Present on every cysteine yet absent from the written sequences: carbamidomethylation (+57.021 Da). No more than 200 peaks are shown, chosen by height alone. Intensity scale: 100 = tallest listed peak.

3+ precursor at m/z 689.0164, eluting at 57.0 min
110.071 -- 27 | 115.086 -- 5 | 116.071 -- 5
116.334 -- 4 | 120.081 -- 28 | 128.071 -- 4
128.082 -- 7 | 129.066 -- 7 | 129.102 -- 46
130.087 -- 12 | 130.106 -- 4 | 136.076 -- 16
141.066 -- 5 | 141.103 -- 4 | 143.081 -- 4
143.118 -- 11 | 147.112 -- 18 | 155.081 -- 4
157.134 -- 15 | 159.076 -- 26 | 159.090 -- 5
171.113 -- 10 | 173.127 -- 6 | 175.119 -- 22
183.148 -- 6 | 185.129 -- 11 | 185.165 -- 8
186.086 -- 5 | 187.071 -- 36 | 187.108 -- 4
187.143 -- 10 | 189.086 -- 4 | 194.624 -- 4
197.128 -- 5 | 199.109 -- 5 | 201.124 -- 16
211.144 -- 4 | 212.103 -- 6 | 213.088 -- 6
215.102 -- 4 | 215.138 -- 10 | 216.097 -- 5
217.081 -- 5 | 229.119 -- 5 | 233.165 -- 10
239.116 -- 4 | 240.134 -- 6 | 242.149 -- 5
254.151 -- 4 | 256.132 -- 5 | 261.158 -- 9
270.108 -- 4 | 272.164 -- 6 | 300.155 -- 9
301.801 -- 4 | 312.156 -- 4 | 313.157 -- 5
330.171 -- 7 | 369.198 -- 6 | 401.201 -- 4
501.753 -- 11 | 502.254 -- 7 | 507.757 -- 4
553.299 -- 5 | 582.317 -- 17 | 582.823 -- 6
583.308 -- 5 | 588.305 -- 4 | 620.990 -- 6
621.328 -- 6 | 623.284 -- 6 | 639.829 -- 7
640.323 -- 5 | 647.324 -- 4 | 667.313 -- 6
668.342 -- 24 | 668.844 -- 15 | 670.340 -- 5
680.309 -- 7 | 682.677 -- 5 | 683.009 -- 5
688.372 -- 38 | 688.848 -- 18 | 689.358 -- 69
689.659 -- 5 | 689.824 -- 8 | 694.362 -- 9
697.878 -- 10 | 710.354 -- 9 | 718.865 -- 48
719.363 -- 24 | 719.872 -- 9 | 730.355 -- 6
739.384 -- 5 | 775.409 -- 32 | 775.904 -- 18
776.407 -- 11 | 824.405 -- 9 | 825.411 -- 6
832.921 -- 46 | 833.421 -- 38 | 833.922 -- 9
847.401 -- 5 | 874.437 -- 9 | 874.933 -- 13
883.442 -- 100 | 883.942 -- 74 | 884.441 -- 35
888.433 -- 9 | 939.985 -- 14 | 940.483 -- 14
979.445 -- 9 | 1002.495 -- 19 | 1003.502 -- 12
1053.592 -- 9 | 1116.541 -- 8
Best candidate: DALTDLTGDAERLPVEGHR [99%]
Formula: C86H141N27O32
Calculated monoisotopic mass: 2064.0236 Da
Precursor error: +1.8 ppm
Matched intensity: 55%
Cleavages seen: 11 of 18
Stretches of unproven order: D1-A2, A10-L13, P14-E16, G17-H18
Annotation:
- 110.071: imm(H)
- 157.134: AL-28 internal
- 159.076: a2
- 175.119: y1
- 183.148: LP-28 internal
- 185.129: AL internal
- 187.071: b2
- 187.143: LT-28 internal
- 189.086: TD-28 internal
- 197.128: PV internal
- 201.124: DL-28 internal
- 211.144: LP internal
- 215.138: LT internal
- 217.081: TD internal
- 229.119: DL internal
- 300.155: b3
- 369.198: y3
- 401.201: b4
- 582.317: y10^2
- 582.823: y10^2 13C
- 639.829: y11^2
- 668.342: y12^2
- 668.844: y12^2 13C
- 694.362: y6
- 710.354: y13-17^2
- 718.865: y13^2
- 719.363: y13^2 13C
- 730.355: b7
- 775.409: y14^2
- 775.904: y14^2 13C
- 776.407: y14^2 13C2
- 824.405: y15-17^2
- 832.921: y15^2
- 833.421: y15^2 13C
- 833.922: y15^2 13C2
- 874.437: y16-18^2
- 874.933: y16-17^2
- 883.442: y16^2
- 883.942: y16^2 13C
- 884.441: y16^2 13C2
- 939.985: y17^2
- 940.483: y17^2 13C

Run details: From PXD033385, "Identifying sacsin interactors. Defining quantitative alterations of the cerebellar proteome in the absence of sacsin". The study covers Homo sapiens and Mus musculus. Peptides were generated by digestion with trypsin. Fragmentation by HCD.